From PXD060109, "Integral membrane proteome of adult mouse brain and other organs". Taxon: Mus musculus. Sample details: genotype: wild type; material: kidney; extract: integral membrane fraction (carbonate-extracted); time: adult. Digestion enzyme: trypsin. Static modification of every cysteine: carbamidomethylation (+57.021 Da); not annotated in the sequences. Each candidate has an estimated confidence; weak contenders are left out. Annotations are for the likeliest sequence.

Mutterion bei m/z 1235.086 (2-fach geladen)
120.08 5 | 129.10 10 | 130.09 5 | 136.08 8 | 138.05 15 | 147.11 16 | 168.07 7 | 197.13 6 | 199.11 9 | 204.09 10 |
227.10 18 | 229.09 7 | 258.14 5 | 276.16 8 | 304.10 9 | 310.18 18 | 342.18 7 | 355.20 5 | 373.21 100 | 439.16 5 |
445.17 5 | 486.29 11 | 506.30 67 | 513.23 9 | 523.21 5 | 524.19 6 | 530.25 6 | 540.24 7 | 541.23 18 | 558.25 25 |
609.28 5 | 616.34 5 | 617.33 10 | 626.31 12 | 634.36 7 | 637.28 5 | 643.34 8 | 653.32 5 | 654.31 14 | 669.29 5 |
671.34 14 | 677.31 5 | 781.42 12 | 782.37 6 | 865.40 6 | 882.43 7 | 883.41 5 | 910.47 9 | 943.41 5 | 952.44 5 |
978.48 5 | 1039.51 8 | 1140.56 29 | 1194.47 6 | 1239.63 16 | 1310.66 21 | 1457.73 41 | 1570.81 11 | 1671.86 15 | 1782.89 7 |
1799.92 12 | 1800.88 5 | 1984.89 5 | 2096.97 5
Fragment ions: 147.11 [y1 +K] | 276.16 [y2 +E] | 373.21 [y3 +P] | 486.29 [y4 +I] | 304.10 [b3 +GMD] | 1194.47 [b10] | 2096.97 [b18] | 129.10 [y1-H2O] | 130.09 [y1-NH3] | 258.14 [y2-H2O] | 355.20 [y3-H2O] | 120.08 [imm(F)] | 136.08 [imm(Y)]
Putative IDs:
  GMDYLFSQHDLSFLDDVIPEK, probability 0.90
Modified residues: none; Formula: C112H165N25O36S; Theoretical neutral mass: 2468.1570 Da; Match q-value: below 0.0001; Source protein: Electrogenic sodium bicarbonate cotransporter 1 (Slc4a4, O88343); Protein positions: 989-1009; Species: Mus musculus; Measured neutral mass: 2468.157 Da; Order not shown by the fragments: G1-D3, Y4-D10, L11-V17